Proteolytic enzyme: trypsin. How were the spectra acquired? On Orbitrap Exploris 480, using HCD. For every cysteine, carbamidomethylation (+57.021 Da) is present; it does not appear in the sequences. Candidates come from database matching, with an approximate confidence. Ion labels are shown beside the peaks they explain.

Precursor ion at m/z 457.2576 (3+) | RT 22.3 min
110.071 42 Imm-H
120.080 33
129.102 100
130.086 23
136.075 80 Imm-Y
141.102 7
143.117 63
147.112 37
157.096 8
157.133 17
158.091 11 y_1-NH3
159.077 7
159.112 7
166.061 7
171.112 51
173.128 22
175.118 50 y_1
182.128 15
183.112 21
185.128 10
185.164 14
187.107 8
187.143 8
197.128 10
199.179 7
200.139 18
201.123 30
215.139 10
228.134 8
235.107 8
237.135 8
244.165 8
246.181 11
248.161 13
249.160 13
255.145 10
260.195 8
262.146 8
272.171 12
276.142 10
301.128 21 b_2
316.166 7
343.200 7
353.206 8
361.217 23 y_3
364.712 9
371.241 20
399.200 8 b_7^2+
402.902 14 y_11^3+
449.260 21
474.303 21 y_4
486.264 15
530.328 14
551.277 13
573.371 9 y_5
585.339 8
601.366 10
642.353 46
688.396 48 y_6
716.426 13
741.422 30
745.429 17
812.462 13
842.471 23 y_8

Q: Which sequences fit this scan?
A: YHVKPGDVISVR, probability 99%